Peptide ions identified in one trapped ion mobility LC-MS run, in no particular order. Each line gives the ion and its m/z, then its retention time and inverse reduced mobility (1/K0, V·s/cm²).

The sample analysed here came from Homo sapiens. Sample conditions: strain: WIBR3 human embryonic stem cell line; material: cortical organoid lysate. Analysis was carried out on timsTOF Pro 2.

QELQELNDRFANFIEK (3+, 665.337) RT 59.3 min; 1/K0 = 0.869
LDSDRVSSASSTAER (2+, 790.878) RT 11.5 min; 1/K0 = 0.979
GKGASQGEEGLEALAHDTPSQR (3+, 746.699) RT 33.1 min; 1/K0 = 0.970
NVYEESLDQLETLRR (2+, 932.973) RT 56.5 min; 1/K0 = 1.107
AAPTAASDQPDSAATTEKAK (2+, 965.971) RT 11.1 min; 1/K0 = 1.130
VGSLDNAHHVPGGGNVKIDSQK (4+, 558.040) RT 21.6 min; 1/K0 = 0.844
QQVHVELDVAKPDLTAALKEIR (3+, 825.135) RT 62.7 min; 1/K0 = 1.030
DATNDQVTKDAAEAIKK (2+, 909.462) RT 26.0 min; 1/K0 = 1.069
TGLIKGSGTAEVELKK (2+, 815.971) RT 23.3 min; 1/K0 = 1.087
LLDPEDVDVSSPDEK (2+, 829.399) RT 47.0 min; 1/K0 = 1.027
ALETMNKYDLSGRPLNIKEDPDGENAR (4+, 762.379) RT 43.0 min; 1/K0 = 0.946
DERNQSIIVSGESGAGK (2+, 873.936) RT 21.3 min; 1/K0 = 1.011
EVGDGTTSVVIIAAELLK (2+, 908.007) RT 95.6 min; 1/K0 = 1.078
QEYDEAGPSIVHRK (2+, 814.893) RT 23.9 min; 1/K0 = 1.014
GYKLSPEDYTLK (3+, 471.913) RT 39.3 min; 1/K0 = 0.759
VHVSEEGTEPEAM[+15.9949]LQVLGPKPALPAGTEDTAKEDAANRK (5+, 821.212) RT 47.0 min; 1/K0 = 0.997
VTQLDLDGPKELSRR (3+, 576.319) RT 32.5 min; 1/K0 = 0.827
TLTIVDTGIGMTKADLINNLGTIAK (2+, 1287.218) RT 79.4 min; 1/K0 = 1.346
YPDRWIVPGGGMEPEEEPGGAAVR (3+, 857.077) RT 55.6 min; 1/K0 = 0.910
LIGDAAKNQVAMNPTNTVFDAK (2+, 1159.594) RT 51.1 min; 1/K0 = 1.189
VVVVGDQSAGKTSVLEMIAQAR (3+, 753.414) RT 62.1 min; 1/K0 = 0.999
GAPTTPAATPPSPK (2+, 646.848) RT 20.6 min; 1/K0 = 0.923
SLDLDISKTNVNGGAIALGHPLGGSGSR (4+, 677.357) RT 58.4 min; 1/K0 = 0.927
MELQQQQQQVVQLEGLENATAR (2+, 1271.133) RT 58.5 min; 1/K0 = 1.241
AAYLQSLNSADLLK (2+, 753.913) RT 59.2 min; 1/K0 = 1.022
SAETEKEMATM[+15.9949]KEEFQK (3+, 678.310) RT 15.9 min; 1/K0 = 0.897
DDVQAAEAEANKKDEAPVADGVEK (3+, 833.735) RT 30.8 min; 1/K0 = 0.997
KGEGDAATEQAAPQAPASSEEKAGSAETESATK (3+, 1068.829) RT 20.2 min; 1/K0 = 1.061
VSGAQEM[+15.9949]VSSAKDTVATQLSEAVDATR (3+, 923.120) RT 56.8 min; 1/K0 = 0.986
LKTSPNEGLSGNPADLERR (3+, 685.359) RT 27.8 min; 1/K0 = 0.940
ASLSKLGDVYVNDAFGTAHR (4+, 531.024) RT 51.5 min; 1/K0 = 0.801
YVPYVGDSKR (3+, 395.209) RT 17.4 min; 1/K0 = 0.719
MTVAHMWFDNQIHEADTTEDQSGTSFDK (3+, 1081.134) RT 57.2 min; 1/K0 = 1.041
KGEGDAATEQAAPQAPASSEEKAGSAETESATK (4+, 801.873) RT 20.2 min; 1/K0 = 0.985
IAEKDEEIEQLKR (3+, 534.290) RT 19.3 min; 1/K0 = 0.817
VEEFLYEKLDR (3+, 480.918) RT 43.8 min; 1/K0 = 0.782
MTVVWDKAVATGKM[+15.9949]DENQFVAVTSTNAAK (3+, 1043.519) RT 59.7 min; 1/K0 = 1.095
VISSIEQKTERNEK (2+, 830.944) RT 9.4 min; 1/K0 = 1.041
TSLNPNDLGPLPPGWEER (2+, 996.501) RT 62.1 min; 1/K0 = 1.124
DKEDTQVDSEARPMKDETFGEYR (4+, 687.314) RT 32.6 min; 1/K0 = 0.900
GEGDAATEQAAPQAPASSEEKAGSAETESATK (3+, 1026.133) RT 24.0 min; 1/K0 = 1.011
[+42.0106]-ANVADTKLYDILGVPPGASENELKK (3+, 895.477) RT 68.7 min; 1/K0 = 1.126
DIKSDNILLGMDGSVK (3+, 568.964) RT 55.5 min; 1/K0 = 0.813
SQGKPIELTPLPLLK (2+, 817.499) RT 60.0 min; 1/K0 = 1.044
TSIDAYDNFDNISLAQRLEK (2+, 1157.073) RT 60.7 min; 1/K0 = 1.202
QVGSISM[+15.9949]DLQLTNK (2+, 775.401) RT 44.0 min; 1/K0 = 0.988
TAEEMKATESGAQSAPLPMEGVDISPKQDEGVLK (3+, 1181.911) RT 54.6 min; 1/K0 = 1.157
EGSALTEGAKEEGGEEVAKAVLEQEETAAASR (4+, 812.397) RT 57.3 min; 1/K0 = 1.008
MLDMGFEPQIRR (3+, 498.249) RT 48.7 min; 1/K0 = 0.738